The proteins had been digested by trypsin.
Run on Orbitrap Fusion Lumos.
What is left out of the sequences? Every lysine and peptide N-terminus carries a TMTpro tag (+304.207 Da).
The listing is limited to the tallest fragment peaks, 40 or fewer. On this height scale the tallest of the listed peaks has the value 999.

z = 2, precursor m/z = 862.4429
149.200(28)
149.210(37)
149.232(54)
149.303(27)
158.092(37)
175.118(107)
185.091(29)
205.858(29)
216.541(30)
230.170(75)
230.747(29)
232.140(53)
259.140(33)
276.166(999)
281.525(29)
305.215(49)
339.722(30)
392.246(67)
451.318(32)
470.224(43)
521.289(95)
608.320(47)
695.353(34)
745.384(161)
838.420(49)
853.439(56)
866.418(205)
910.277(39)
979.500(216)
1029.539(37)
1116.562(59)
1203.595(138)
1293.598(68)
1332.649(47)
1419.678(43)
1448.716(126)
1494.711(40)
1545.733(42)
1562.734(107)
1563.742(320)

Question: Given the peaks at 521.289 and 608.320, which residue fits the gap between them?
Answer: Gap of 87.031 observed, consistent with residue mass 87.032 for serine (S).

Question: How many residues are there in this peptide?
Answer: Number of residues: 14.

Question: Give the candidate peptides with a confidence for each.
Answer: SESSGNLPSVADTR (0.99)

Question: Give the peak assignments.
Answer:
158.09	y1-NH3
175.12	y1
185.09	int PS
259.14	y2-NH3
276.17	y2
305.22	tag ion
392.25	b1
470.22	int PSVAD
521.29	b2
608.32	b3
695.35	b4
745.38	y7
838.42	a6
853.44	precursor-H2O++
866.42	b6
979.50	b7
1029.54	y10
1116.56	y11
1203.60	y12
1332.65	y13
1448.72	b12

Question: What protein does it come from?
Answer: A-kinase anchor protein 1, mitochondrial (Akap1, O08715), residues 101 to 114.